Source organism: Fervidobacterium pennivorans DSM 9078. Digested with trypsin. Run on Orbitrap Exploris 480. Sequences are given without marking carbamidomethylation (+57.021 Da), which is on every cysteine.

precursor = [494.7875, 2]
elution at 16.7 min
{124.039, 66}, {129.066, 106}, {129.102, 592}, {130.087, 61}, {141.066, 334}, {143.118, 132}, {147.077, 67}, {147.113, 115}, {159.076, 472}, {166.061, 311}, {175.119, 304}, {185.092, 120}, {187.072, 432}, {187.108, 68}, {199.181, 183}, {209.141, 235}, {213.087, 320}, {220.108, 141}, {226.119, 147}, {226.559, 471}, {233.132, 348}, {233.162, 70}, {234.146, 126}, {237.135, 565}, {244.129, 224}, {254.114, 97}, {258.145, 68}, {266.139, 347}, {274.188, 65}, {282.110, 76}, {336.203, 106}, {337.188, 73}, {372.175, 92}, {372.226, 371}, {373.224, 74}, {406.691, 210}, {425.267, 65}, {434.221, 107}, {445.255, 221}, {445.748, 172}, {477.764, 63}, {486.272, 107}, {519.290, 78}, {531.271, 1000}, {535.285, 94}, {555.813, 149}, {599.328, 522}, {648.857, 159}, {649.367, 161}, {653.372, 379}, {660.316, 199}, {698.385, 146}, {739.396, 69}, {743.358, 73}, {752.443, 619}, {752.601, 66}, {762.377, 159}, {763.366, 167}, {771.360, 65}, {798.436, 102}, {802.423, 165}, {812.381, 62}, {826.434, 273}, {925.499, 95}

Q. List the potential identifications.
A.
- VHVVEHLR, firm, 98%

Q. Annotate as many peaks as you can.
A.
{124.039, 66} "unknown", {129.066, 106} "unknown", {129.102, 592} "unknown", {130.087, 61} "unknown", {141.066, 334} "unknown", {143.118, 132} "unknown", {147.077, 67} "unknown", {147.113, 115} "unknown", {159.076, 472} "unknown", {166.061, 311} "unknown", {175.119, 304} "y1", {185.092, 120} "unknown", {187.072, 432} "unknown", {187.108, 68} "unknown", {199.181, 183} "unknown", {209.141, 235} "a2", {213.087, 320} "unknown", {220.108, 141} "unknown", {226.119, 147} "unknown", {226.559, 471} "unknown", {233.132, 348} "unknown", {233.162, 70} "unknown", {234.146, 126} "unknown", {237.135, 565} "b2", {244.129, 224} "unknown", {254.114, 97} "unknown", {258.145, 68} "unknown", {266.139, 347} "unknown", {274.188, 65} "unknown", {282.110, 76} "unknown", {336.203, 106} "b3", {337.188, 73} "unknown", {372.175, 92} "unknown", {372.226, 371} "unknown", {373.224, 74} "unknown", {406.691, 210} "unknown", {425.267, 65} "y3", {434.221, 107} "unknown", {445.255, 221} "y7++", {445.748, 172} "unknown", {477.764, 63} "unknown", {486.272, 107} "p-NH3++", {519.290, 78} "unknown", {531.271, 1000} "unknown", {535.285, 94} "unknown", {555.813, 149} "unknown", {599.328, 522} "unknown", {648.857, 159} "unknown", {649.367, 161} "unknown", {653.372, 379} "y5", {660.316, 199} "unknown", {698.385, 146} "unknown", {739.396, 69} "unknown", {743.358, 73} "unknown", {752.443, 619} "y6", {752.601, 66} "unknown", {762.377, 159} "unknown", {763.366, 167} "unknown", {771.360, 65} "unknown", {798.436, 102} "unknown", {802.423, 165} "unknown", {812.381, 62} "unknown", {826.434, 273} "unknown", {925.499, 95} "unknown"

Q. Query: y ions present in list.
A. y1, y3, y5, y6 and y7.

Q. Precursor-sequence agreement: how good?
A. The computed m/z is 494.7880; the error is therefore -1.0 ppm.

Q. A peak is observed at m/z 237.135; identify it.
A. At m/z 237.135: b2, corresponding to the first 2 residues (VH), charge 1+.

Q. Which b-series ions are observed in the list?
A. b2 and b3.